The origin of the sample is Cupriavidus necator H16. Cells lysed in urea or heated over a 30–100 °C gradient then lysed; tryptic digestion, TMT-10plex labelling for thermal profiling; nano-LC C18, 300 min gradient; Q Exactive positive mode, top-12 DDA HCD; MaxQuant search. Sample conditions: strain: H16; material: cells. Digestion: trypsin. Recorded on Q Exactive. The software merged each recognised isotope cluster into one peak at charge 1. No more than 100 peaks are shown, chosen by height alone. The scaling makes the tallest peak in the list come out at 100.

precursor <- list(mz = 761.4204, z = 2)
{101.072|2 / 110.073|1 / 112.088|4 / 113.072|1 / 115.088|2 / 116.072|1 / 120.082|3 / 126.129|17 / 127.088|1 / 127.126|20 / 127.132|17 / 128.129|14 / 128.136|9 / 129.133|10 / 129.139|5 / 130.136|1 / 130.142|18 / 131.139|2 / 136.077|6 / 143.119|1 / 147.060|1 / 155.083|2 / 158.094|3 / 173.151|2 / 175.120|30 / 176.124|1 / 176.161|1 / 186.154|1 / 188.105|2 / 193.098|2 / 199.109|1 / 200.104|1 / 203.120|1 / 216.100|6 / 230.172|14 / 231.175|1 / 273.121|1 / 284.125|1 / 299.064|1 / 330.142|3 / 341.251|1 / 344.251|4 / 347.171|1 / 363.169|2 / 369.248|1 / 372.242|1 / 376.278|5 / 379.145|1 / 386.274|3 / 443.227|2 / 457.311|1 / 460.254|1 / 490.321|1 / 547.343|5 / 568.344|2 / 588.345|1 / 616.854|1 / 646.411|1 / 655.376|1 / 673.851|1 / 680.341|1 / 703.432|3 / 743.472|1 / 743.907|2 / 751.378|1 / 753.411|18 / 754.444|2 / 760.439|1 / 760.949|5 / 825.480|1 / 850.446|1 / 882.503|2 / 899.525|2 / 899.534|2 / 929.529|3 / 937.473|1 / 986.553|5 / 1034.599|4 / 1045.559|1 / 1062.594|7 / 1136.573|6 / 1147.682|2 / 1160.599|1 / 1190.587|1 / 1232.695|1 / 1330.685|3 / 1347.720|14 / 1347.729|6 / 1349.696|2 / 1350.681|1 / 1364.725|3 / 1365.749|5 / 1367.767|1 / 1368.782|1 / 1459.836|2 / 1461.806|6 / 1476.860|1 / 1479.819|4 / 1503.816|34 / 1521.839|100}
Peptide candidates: {"[TMT6plex]-RAQSVAGYLGDR": "confident"}
Mods: a TMT 6/10/11-plex tag on the N-terminus; Chemical formula: C62[13C]4H109N20[15N]O20; Mass error: +0.0 ppm; Matched intensity: 66%; Backbone bonds with an ion: 11 of 11; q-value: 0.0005; Species: Cupriavidus necator; Precursor neutral mass: 1520.826 Da; Residues whose order the peaks leave open: none
Fragment annotation: y1 (175.12) | y3 (347.17) | y4 (460.25) | y6 (680.34) | y7 (751.38) | y8 (850.45) | y9 (937.47) | y11 (1136.57) | b1 (386.27) | b2 (457.31) | b7 (899.53) | b8 (1062.59) | b9(2+) (588.35) | b10 (1232.70) | b10(2+) (616.85) | b11 (1347.72) | y1-17 (158.09) | y2-17 (273.12) | y3-17 (330.14) | y4-17 (443.23) | b3-17 (568.34) | b4-17 (655.38) | b5-17 (754.44) | b6-17 (825.48) | b7-17 (882.50) | b8-17 (1045.56) | a8 (1034.60) | precursor (1521.84) | Imm-Q (101.07) | Imm-R-17 (112.09) | Imm-Y (136.08) | intact tag (230.17) | tag reporter (126.13) | tag reporter (127.13) | tag reporter (127.13) | tag reporter (128.13) | tag reporter (128.14) | tag reporter (129.13) | tag reporter (129.14) | tag reporter (130.14) | tag reporter (130.14) | tag reporter (131.14) | y1+i (176.12) | intact tag+i (231.18)